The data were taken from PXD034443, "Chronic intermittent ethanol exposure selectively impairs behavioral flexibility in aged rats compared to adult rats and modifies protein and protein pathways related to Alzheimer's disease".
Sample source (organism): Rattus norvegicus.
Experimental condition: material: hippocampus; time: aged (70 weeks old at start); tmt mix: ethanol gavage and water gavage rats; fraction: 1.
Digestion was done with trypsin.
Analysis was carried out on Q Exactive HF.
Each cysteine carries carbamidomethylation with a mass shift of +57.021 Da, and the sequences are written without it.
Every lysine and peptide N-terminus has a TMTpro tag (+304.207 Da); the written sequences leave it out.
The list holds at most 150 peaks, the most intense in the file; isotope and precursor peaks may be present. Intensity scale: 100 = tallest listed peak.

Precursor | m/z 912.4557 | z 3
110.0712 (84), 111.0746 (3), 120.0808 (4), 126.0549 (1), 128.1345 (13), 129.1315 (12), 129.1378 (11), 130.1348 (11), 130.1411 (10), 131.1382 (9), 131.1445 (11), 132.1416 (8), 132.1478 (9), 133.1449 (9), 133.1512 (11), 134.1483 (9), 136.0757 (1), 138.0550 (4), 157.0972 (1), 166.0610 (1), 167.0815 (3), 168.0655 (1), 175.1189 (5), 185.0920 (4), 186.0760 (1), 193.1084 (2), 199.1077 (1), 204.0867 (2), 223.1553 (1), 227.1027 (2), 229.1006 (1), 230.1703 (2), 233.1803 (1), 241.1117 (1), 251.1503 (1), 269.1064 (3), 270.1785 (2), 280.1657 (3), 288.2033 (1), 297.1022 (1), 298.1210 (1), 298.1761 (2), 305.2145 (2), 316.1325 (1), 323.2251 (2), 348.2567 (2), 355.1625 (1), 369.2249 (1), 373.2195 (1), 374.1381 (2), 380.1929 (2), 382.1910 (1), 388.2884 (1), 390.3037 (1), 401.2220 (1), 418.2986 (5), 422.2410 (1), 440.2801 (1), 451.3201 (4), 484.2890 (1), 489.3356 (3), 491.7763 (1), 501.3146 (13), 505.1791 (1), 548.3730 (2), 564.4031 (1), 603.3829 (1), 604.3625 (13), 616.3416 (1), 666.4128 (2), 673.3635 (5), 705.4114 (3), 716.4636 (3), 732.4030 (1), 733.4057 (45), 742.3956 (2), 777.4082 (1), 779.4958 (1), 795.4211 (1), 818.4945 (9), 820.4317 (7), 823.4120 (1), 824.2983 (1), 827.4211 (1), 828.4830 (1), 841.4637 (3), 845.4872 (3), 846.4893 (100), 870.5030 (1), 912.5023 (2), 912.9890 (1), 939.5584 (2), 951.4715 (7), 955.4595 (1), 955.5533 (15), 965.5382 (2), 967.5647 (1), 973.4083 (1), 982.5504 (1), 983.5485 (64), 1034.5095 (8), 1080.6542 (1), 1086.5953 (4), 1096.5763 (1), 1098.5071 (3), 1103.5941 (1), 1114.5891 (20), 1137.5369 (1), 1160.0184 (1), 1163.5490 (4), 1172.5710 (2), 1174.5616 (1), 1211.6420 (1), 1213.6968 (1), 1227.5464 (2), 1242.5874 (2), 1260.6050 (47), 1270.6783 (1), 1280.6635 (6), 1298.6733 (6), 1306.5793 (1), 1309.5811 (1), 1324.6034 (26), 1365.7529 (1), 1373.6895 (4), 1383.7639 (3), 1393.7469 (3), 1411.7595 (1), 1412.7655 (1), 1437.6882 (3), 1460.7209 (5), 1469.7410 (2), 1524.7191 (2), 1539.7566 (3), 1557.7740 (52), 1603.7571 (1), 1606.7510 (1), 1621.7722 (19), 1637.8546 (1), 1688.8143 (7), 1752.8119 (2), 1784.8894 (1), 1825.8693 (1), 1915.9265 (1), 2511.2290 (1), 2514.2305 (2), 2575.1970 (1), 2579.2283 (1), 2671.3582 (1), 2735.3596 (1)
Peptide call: LADELHMPSLPEM(ox)MFGDNVLR
Confidence: 99%
Molecular formula: C113[13C]7H192N28[15N]2O36S3 | Monoisotopic mass: 2734.3453 Da | Matched intensity: 90% | Backbone bonds with an ion: 19 of 20 | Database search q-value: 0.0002 | Residues the ladder does not order: N18-V19
Peak annotations: 110.07 is imm(H); 111.07 is imm(H) iso1; 120.08 is imm(F); 128.13 is tag reporter; 129.13 is tag reporter; 129.14 is tag reporter; 130.13 is tag reporter; 130.14 is tag reporter; 131.14 is tag reporter; 131.14 is tag reporter; 132.14 is tag reporter; 132.15 is tag reporter; 133.14 is tag reporter; 133.15 is tag reporter; 134.15 is tag reporter; 157.10 is internal PS-CO; 167.08 is internal PS-H2O; 175.12 is y1; 185.09 is internal PS; 199.11 is internal PE-CO; 223.16 is internal LH-CO; 227.10 is internal PE; 229.10 is internal MP; 241.11 is internal HM-CO; 251.15 is internal LH; 269.11 is internal HM; 280.17 is internal PSL-H2O; 288.20 is y2; 298.12 is internal MPS-H2O; 298.18 is internal PSL; 305.21 is whole tag; 316.13 is internal MPS; 374.14 is internal PEM(ox); 380.19 is internal ELH; 382.19 is internal LHM; 390.30 is a1; 418.30 is b1; 484.29 is y4-NH3; 489.34 is b2; 501.31 is y4; 505.18 is internal PEM(ox)M; 604.36 is b3; 616.34 is y5; 673.36 is y6; 705.41 is a4; 733.41 is b4; 818.49 is a5; 820.43 is y7; 828.48 is b5-H2O; 846.49 is b5; 951.47 is y8; 955.55 is a6; 965.54 is b6-H2O; 983.55 is b6; 1034.51 is y9-CH4SO; 1086.60 is a7; 1096.58 is b7-H2O; 1098.51 is y9; 1114.59 is b7; 1163.55 is y10-CH4SO; 1211.64 is b8; 1227.55 is y10; 1260.61 is y11-CH4SO; 1270.68 is a9; 1280.66 is b9-H2O; 1298.67 is b9; 1324.60 is y11; 1373.69 is y12-CH4SO; 1383.76 is a10; 1393.75 is b10-H2O; 1411.76 is b10; 1412.77 is b10 iso1; 1437.69 is y12; 1460.72 is y13-CH4SO; 1524.72 is y13; 1557.77 is y14-CH4SO; 1603.76 is y14-H2O; 1621.77 is y14; 1637.85 is b12; 1688.81 is y15-CH4SO; 1752.81 is y15; 1784.89 is b13; 1825.87 is y16-CH4SO; 1915.93 is b14; 2735.36 is parent